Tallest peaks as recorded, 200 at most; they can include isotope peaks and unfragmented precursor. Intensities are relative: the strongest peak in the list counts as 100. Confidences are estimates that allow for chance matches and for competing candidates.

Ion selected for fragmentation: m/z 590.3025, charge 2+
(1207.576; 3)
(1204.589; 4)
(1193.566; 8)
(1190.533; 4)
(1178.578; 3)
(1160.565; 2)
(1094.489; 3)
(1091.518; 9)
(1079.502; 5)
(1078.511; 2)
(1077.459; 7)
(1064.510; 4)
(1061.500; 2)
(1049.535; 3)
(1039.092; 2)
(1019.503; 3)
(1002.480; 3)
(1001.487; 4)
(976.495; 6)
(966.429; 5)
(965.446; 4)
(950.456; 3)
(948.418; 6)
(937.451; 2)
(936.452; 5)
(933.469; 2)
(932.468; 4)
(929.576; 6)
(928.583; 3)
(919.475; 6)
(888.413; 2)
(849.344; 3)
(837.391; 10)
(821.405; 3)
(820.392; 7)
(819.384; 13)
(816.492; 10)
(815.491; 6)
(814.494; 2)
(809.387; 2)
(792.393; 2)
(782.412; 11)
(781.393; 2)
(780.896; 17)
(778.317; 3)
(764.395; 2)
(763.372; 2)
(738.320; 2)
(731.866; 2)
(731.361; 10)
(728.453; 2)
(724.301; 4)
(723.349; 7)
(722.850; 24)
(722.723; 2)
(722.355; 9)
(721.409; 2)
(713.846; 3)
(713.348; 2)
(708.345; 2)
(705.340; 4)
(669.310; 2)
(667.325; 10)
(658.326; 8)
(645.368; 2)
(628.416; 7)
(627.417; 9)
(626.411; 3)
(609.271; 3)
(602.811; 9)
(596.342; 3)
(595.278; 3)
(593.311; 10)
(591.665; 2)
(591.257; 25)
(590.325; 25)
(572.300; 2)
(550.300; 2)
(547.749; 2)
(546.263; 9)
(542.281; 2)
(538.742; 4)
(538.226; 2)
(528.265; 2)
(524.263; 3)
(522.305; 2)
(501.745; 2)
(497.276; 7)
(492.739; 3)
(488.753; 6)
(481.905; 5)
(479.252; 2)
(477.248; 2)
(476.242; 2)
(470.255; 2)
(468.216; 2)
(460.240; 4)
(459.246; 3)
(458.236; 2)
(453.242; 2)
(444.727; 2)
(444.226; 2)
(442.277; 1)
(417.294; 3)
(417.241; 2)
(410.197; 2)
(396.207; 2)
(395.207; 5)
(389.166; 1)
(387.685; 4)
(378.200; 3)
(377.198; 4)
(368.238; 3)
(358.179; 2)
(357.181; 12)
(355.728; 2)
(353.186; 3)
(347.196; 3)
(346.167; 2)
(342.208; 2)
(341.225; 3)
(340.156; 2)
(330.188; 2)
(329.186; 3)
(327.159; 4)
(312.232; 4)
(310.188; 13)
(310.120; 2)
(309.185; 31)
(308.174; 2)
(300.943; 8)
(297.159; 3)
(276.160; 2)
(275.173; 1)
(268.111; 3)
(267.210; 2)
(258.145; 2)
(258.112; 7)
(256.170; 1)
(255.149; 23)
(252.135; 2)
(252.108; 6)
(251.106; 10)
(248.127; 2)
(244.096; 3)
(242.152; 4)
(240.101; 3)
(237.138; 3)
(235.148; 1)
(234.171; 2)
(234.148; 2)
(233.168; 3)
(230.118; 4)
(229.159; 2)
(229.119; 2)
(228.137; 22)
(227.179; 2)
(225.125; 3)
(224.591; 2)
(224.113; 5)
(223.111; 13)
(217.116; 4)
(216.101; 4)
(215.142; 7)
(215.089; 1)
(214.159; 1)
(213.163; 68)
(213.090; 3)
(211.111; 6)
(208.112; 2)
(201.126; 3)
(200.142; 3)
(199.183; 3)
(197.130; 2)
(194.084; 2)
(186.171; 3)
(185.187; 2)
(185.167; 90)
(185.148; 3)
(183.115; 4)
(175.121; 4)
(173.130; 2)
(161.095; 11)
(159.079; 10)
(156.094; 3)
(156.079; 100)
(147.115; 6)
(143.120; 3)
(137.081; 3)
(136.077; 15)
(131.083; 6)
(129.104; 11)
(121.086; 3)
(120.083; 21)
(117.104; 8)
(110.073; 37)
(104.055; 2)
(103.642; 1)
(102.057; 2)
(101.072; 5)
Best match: GIHSFYNLSAA 0.65
Measured neutral mass: 1178.590 Da
Assignments: y2 +AA = 161.10, y3 +S = 248.13, b3 +GIH = 308.17, b4 +S = 395.21, b5 +F = 542.28, b6 +Y = 705.34, b7 +N = 819.38, b7^2 = 410.20, b8 +L = 932.47, b9 +S = 1019.50, y3-H2O = 230.12, b4-H2O = 377.20, b5-H2O = 524.26, b9-H2O = 1001.49, b9-NH3^2 = 501.75, a2 = 143.12, Imm-H = 110.07, Imm-F = 120.08, Imm-Y = 136.08, Imm-F M+1 = 121.09, Imm-Y M+1 = 137.08, b4 M+1 = 396.21, b7 M+1 = 820.39, b8 M+1 = 933.47

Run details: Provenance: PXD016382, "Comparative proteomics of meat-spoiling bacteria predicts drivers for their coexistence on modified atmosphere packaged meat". Conditions of this sample: material: bacterial cells; medium: meat simulation medium; time: exponential growth phase. Enzymatic digestion was performed using trypsin. Data were collected with HCD fragmentation on Q Exactive HF-X.